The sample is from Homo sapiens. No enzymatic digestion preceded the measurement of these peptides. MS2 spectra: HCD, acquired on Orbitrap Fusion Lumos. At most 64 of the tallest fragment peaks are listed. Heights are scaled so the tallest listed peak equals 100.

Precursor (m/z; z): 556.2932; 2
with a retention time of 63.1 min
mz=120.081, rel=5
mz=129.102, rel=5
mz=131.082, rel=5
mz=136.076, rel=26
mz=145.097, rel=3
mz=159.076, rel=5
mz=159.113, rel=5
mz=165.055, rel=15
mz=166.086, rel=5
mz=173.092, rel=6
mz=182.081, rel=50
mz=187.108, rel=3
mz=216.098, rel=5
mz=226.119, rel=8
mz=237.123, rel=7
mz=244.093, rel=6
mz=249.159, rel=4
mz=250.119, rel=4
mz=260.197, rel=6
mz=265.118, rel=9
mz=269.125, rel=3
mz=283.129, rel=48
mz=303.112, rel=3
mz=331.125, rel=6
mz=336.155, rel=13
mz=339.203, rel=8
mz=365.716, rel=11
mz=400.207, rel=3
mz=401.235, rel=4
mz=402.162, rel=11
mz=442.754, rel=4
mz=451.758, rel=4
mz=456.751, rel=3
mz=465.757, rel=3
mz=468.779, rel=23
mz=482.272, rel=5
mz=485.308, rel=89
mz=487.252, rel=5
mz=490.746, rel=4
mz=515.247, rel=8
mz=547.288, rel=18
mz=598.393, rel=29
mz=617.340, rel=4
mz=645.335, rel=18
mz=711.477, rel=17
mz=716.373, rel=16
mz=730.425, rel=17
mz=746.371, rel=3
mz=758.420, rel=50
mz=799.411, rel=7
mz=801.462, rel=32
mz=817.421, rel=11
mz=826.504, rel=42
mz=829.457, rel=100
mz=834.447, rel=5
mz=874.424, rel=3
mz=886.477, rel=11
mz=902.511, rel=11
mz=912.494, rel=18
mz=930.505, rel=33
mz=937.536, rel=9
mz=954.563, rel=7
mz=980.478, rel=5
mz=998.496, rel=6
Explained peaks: Y immonium = 136.076; int. AT-CO = 145.097; int. AT = 173.092; y1 = 182.081; y2-H2O = 265.118; y2 = 283.129; y3-H2O = 336.155; b8-H2O++ = 456.751; b8++ = 465.757; b4 = 482.272; y8-H2O++ = 490.746; parent-H2O++ = 547.288; a5 = 617.340; b5 = 645.335; int. PRDYLA = 716.373; a6 = 730.425; b6 = 758.420; a7 = 801.462; b7 = 829.457; a8 = 902.511; b8-H2O = 912.494; b8 = 930.505; y8-H2O = 980.478; y8 = 998.496
Sequence: LPRDYLATY
Confidence in the match: almost certain
Elemental formula: C52H78N12O15
Bonds covered: 6 of 8
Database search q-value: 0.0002
Source protein: Indolethylamine N-methyltransferase (INMT, O95050)
Protein positions: 16-24
Organism: Homo sapiens
Apparently also in the isolation window: ASQDIIPQLK (2+), giving b2 = 159.076; y2 = 260.197; b4 = 402.162; y4 = 485.308; b5 = 515.247; y5 = 598.393; y6 = 711.477; y7 = 826.504; y8 = 954.563